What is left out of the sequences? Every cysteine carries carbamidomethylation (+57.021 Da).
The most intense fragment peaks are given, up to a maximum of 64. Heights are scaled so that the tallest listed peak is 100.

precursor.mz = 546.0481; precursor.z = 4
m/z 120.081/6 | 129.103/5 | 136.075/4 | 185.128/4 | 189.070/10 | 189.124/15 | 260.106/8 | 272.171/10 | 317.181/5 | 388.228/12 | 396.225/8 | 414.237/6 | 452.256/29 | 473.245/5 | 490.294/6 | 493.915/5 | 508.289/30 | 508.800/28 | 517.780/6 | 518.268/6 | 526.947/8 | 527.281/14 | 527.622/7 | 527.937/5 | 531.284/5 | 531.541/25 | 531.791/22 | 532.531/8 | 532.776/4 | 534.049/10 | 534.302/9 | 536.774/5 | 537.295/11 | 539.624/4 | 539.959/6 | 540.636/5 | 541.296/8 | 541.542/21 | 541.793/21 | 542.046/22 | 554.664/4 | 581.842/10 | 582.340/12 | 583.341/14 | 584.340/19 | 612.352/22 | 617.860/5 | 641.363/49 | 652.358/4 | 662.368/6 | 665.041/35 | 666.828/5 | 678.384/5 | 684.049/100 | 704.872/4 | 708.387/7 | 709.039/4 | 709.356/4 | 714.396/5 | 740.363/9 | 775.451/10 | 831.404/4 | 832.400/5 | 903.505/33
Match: MGASSSSALARLGLPARPWPR, strong, 90%
Modifications: none | Monoisotopic mass: 2180.1637 Da | Error: -0.2 ppm
Peak identities: 272.17: y2 | 581.84: y10^2 | 583.34: y16^3 | 612.35: y17^3 | 641.36: y18^3 | 665.04: y19^3 | 684.05: y20^3 | 189.07: b2 | 260.11: b3 | 537.30: y4-H2O | 541.54: precursor-H2O^4 | 541.79: precursor-NH3^4 | 542.05: precursor-NH3^4 iso1 | 582.34: y10^2 iso1

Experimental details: The sample: run type: standard. Fragmentation | HCD. Material: synthetic peptides.